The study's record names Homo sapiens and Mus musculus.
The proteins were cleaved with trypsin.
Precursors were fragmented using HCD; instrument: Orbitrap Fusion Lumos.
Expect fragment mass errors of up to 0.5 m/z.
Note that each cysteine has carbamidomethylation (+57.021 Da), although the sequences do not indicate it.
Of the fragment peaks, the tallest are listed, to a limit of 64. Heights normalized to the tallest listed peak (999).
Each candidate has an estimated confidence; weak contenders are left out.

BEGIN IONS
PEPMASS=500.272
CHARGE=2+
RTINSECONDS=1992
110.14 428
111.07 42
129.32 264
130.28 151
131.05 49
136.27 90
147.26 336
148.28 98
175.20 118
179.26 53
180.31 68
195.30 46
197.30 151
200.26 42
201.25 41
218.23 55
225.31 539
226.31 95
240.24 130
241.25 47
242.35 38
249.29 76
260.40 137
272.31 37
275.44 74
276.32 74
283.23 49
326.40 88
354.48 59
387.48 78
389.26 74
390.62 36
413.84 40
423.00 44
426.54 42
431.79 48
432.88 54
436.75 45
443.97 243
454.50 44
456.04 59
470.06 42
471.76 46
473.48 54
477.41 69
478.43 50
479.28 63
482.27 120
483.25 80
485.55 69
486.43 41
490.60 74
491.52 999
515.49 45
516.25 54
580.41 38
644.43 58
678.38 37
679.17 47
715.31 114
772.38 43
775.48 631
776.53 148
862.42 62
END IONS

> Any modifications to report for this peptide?
No reportable modification.

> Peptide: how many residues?
It contains 8 residues.

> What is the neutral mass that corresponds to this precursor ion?
The calculation (m/z − 1.00728) × 2 returns 998.529 Da.

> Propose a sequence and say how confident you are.
1) HSPYQVLR, probability 98%

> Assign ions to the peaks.
175.20 [y1 +R] | 387.48 [y3 +VL] | 515.49 [y4 +Q] | 678.38 [y5 +Y] | 775.48 [y6 +P] | 225.31 [b2 +HS] | 197.30 [a2] | 491.52 [prec-H2O++] | 136.27 [Y immonium] | 776.53 [y6 13C]

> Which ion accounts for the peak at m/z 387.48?
At m/z 387.48: y3, corresponding to the last 3 residues (VLR), charge 1+.

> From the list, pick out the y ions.
y1, y3, y4, y5 and y6.

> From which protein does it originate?
Retinal guanylyl cyclase 2 (Gucy2f, Q5SDA5, Mus musculus), residues 292 to 299.

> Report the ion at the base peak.
That peak, m/z 491.52, is prec-H2O++: the whole peptide after loss of water.